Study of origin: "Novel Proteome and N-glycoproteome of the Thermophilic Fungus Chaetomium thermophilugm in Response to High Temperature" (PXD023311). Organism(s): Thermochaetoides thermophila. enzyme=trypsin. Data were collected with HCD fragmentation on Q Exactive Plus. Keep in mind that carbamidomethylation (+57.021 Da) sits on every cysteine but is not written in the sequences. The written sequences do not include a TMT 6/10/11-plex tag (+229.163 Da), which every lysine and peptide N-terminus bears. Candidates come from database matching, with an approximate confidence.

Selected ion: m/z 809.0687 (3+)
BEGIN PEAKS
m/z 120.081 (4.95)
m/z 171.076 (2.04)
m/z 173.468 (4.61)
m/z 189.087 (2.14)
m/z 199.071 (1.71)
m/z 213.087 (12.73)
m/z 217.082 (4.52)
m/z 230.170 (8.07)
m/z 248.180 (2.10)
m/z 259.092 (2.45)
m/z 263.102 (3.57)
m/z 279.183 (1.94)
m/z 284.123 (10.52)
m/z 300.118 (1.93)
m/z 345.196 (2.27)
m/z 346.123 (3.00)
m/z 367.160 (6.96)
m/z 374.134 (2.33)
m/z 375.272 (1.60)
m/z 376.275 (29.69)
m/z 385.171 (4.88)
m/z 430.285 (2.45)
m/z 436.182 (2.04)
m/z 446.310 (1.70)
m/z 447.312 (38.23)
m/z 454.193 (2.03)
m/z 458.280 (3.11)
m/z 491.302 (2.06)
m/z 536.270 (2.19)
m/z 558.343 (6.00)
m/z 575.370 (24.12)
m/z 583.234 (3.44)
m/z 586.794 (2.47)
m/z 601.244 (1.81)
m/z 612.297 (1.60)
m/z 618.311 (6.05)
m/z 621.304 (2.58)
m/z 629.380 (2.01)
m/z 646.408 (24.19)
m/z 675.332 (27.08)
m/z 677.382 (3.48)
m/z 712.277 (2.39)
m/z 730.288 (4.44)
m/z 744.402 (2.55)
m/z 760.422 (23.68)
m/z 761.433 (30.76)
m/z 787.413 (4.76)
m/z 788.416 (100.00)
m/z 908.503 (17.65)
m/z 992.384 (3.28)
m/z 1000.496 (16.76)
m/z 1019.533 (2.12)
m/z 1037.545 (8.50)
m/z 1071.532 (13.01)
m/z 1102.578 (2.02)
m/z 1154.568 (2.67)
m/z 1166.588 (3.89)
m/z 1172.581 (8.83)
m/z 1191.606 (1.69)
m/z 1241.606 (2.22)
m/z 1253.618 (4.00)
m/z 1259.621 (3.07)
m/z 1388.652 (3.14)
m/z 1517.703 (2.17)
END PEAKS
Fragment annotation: y1 = 376.275 | y2 = 447.312 | y3 = 575.370 | y4 = 646.408 | y5 = 761.433 | y6 = 908.503 | y7 = 1037.545 | y8 = 1166.588 | y9 = 1253.618 | b1 = 345.196 | b2 = 458.280 | b3 = 618.311 | b4 = 675.332 | b5 = 788.416 | b7 = 1000.496 | b8 = 1071.532 | b9 = 1172.581 | b10 = 1259.621 | b11 = 1388.652 | b12 = 1517.703 | y3-NH3 = 558.343 | y4-NH3 = 629.380 | y5-NH3 = 744.402 | y7-H2O = 1019.533 | b9-H2O = 1154.568 | b10-H2O = 1241.606 | a2 = 430.285 | a5 = 760.422 | int TS-H2O = 171.076 | int TS = 189.087 | int SE-H2O = 199.071 | int PD = 213.087 | int SE = 217.082 | int EE = 259.092 | int FD = 263.102 | int PDA = 284.123 | int SEE = 346.123 | int PDAT = 385.171 | int PDATSE = 601.244 | immonium F = 120.081 | intact tag = 230.170
Putative IDs:
- DLCGLPDATSEEFDAQAK | 0.99
Elemental formula: C98[13C]8H167N23[15N]2O37S; Monoisotopic mass: 2424.1885 Da; Mass error: -1.7 ppm; Bond coverage: 16 of 17; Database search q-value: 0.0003; Taxon: Chaetomium thermophilum; Precursor neutral mass: 2424.184 Da; Residues whose order the peaks leave open: P6-D7